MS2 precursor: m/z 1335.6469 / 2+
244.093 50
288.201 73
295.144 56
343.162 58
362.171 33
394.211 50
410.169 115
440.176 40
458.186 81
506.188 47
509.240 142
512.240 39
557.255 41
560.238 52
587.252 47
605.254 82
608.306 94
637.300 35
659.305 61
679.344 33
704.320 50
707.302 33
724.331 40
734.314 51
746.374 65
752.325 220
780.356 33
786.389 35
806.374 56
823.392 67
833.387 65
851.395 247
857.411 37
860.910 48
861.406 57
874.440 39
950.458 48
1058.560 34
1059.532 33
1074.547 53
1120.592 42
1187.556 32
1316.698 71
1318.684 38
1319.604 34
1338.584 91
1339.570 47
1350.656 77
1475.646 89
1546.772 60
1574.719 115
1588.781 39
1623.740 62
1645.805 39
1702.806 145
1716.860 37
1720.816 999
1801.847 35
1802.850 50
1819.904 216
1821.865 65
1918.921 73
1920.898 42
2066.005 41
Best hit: AGDVDFFVVPGTDFETVQTFDHVK [99%]
From protein: AppA (BATR1942_03325, A0ABM5LVI0)
Position in protein: 256-279
Protein's organism: Bacillus atrophaeus
Labelled peaks:
y15: 1720.816
b8: 851.395
b7: 752.325
y16: 1819.904
y15-H2O: 1702.806
internal-VDFF: 509.240
internal-DFF: 410.169
b6: 605.254
b5: 458.186
y11: 1350.656
y17: 1918.921
a8: 823.392
y6: 746.374
b8-H2O: 833.387
y14: 1623.740
b4: 343.162
y15^2 isotope: 861.406
internal-FF: 295.144
y9: 1074.547
b7-H2O: 734.314
y16-NH3: 1802.850
internal-FFV: 394.211
b3: 244.093
b9: 950.458
y15^2: 860.910
b6-H2O: 587.252
y18: 2066.005
a7: 724.331
b5-H2O: 440.176
y7: 874.440
y7-NH3: 857.411
y16-H2O: 1801.847
internal-VDF: 362.171
b12-H2O: 1187.556

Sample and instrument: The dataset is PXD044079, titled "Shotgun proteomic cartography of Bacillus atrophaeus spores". In terms of species, the sample is from Bacillus atrophaeus ATCC 9372. The sample: strain: ATCC 9372; material: spores; extract: SDS-PAGE single band, trypsin digest. Enzyme used for proteolysis: trypsin. These spectra were measured on Q Exactive HF.